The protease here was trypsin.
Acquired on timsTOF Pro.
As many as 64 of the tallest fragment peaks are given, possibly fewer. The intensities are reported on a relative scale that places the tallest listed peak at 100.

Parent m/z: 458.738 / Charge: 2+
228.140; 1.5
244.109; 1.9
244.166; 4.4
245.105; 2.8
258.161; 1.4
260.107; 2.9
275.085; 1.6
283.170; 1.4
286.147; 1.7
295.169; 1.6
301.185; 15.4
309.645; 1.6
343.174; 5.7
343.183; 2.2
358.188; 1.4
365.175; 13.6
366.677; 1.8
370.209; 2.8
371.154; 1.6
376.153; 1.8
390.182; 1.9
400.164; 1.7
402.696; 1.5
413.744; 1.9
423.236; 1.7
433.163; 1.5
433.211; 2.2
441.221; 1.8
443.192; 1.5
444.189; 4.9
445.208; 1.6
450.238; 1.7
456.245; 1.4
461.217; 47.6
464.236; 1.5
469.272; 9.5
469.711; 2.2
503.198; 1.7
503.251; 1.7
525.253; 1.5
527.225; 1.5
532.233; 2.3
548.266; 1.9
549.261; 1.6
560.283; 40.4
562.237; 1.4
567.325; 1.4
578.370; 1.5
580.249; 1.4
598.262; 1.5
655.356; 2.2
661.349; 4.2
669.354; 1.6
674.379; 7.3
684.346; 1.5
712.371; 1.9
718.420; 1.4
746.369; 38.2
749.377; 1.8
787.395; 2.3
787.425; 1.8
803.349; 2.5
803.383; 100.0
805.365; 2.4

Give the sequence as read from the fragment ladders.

The precursor ion at m/z 458.738 carries charge 2+, so its neutral mass is 915.461 Da.

The y ions, taken from the C-terminus, build up from water plus a proton (19.018):
y2 244.166: +225.148 = a gap, perhaps K + P
y3 301.185: +57.019 = G
y4 461.217: +160.032 = C(+57.02)
y5 560.283: +99.066 = V
y6 746.369: +186.086 = W
y7 803.383: +57.014 = G
From the end of the y ladder to the whole peptide (MH+): 113.09 = L/I

Result: LGWVC(+57.02)G<gap 225.148>, incomplete where a mass is shown. L stands for leucine or isoleucine, which have the same mass.

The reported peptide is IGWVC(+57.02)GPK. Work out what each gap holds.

225.148: PK, 225.148 by calculation
Its calculated mass is 915.464 Da, and the precursor gives 915.461.

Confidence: almost certain
Marked peaks: internal GW (244.11); y2 (244.17); internal VC(+57.02) (260.11); y3 (301.19); internal GWV (343.17); y6-NH3(2+) (365.18); y4-NH3 (444.19); y4 (461.22); y5 (560.28); y6 (746.37); y7 (803.38)